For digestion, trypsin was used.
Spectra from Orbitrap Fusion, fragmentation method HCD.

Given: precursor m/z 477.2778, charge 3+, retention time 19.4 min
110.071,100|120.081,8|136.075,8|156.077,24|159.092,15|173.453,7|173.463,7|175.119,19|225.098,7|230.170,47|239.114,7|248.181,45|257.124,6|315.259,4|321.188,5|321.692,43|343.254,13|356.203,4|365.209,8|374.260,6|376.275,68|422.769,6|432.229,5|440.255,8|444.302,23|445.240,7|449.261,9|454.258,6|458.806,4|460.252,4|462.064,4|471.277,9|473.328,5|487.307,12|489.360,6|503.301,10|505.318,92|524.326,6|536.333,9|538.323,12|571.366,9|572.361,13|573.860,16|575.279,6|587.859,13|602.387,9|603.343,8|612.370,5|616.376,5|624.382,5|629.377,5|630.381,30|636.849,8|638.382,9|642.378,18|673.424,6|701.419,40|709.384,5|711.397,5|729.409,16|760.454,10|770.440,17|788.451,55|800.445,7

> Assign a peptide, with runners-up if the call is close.
[TMT6plex]-LTWASHEK[TMT6plex], firm

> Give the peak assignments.
imm H	110.071
y2	505.318
y1	376.275
b5	788.451
intact tag	230.170
y3++	321.692
b4	701.419
b3	630.381
b2	444.302
y3	642.378
b5-H2O	770.440
y4	729.409
imm W	159.092
b1	343.254
y2-H2O	487.307
a5	760.454
prec-H2O+++	471.277
a3	602.387
y4++	365.209
int SH	225.098
y5	800.445
a4	673.424
b6-H2O++	454.258
y4-H2O	711.397
b3-H2O	612.370
y4-H2O++	356.203
a1	315.259

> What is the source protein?
Protein S100-A9 (S100A9, P06702), residues 86 to 93.

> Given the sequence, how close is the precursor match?
Calculated m/z 477.2783 implies an error of -1.1 ppm.

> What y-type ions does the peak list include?
y1, y2, y3, y4 and y5.